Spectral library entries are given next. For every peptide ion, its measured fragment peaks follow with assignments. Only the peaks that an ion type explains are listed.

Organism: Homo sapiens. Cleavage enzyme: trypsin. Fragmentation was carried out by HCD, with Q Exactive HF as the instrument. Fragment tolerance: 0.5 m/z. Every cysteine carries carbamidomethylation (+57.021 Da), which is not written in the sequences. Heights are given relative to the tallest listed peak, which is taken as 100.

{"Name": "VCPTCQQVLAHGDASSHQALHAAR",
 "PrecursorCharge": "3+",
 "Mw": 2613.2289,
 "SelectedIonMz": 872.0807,
 "peak_list": [[1320.61, 100.0, "y13"], [1148.60, 83.1, "y11"], [821.49, 79.7, "y16^2+"], [729.33, 77.0, "y14^2+ or b6-NH3"], [1321.65, 76.1, "y13 13C"], [764.80, 71.1, "y15^2+"], [990.63, 64.4, "y9"], [1078.87, 58.1, "y20^2+"], [454.28, 56.6, "y4"], [260.09, 54.5, "b2"], [766.38, 53.3, "y7"], [452.21, 52.6, "y8^2+"], [232.24, 51.7, "a2"], [903.48, 49.8, "y8"]]}
Probability correct: 0.99

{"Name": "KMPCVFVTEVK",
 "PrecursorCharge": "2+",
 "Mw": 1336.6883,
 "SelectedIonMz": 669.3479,
 "peak_list": [[129.17, 100.0, "y1-H2O"], [246.19, 42.0, "y2"], [357.19, 37.1, "b3"], [147.09, 29.6, "y1"], [458.33, 28.2, "y4-H2O"], [539.76, 26.6, "y9^2+"], [260.22, 23.5, "b2"], [1078.63, 22.2, "y9"], [722.46, 22.1, "y6"], [476.24, 18.6, "y4"], [575.42, 18.2, "y5"]]}
Probability correct: 0.99

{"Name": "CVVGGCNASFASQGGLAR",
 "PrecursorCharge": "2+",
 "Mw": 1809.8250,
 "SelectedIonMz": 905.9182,
 "peak_list": [[232.15, 100.0, "a2"], [260.16, 45.4, "b2"], [993.52, 30.3, "y10"], [1452.67, 24.8, "y15 or b15"], [759.37, 23.0, "y8"], [688.16, 21.1, "y7"], [175.18, 21.0, "y1"], [1064.49, 20.2, "y11"], [994.43, 17.4, "y10 13C"], [473.28, 17.1, "y5 or b5"], [359.15, 15.0, "b3 or y3"], [1178.56, 14.8, "y12"], [1395.63, 14.2, "y14 or b14"], [133.11, 13.9, "a1"], [760.28, 12.0, "y8 13C"], [1338.46, 11.6, "b13 or y13"], [888.33, 10.3, "b9-NH3"], [246.20, 8.9, "y2"], [399.29, 8.8, "y4-NH3"]]}
Probability correct: 0.99

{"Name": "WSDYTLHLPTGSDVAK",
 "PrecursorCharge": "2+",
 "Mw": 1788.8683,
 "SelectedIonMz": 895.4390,
 "peak_list": [[774.35, 100.0, "y8"], [130.09, 51.8, "y1-NH3"], [887.48, 43.2, "y9"], [147.12, 42.2, "y1"], [129.13, 40.9, "y1-H2O"], [218.23, 38.3, "y2"], [775.42, 32.8, "y8 13C"], [317.31, 27.1, "y3"], [903.33, 25.0, "b7"], [136.14, 22.6, "Imm-Y"], [371.16, 19.3, "b3-H2O"], [1024.63, 18.9, "y10"], [576.33, 18.6, "y6"], [875.42, 18.2, "a7"], [389.18, 18.0, "b3"], [557.24, 17.6, "b9^2+"], [886.39, 17.6, "parent-H2O^2+"]]}
Probability correct: 0.99